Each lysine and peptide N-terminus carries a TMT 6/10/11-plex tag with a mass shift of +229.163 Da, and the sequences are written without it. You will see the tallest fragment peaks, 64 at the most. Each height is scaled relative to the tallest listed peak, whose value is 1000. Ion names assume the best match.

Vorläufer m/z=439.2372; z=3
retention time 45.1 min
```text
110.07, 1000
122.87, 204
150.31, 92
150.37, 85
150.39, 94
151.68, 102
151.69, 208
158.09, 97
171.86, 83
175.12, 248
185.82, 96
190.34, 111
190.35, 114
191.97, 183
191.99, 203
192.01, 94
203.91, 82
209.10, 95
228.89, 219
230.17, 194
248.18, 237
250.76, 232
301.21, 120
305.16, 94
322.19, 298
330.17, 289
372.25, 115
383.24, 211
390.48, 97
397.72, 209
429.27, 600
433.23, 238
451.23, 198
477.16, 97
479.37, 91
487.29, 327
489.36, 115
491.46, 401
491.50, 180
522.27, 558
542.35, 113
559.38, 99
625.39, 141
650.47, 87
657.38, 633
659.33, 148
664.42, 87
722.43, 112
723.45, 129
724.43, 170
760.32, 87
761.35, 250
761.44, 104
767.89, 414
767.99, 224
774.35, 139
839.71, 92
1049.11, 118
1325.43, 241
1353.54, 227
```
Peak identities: 175.12 is y1 +R, 322.19 is y2 +F, 451.23 is y3 +E, 522.27 is y4 +A, 659.33 is y5 +H, 330.17 is y5++, 774.35 is y6 +D, 301.21 is b1 +A, 372.25 is b2 +A, 429.27 is b3 +G, 542.35 is b4 +I, 657.38 is b5 +D, 397.72 is b6++ +H, 158.09 is y1-NH3, 305.16 is y2-NH3, 209.10 is int(HA), 110.07 is imm(H), 230.17 is intact tag
Assignment: AAGIDHAEFR (secure, 99%)
Modifications: only the fixed ones | Molecular formula: C55[13C]4H91N16[15N]O17 | Precursor error: +1.1 ppm | Intensity explained: 43% | Bond coverage: 9 of 9 | Neutral mass: 1314.690 Da | Order not fixed by the main ion series: none

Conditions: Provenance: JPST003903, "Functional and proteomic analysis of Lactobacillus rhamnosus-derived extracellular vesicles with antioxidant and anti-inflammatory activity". Taxon: Lacticaseibacillus rhamnosus. Sample conditions: strain: BS-Pro-8 (KCTC 15876BP); material: bacterial vesicles (extracellular vesicles and cell-derived vesicles, pooled); method: TMT 6-plex, nano-LC C18, Orbitrap Exploris 480; tmt channels: extracellular vesicles and cell-derived vesicles. Digestion protease: trypsin. MS2 fragmentation method: HCD.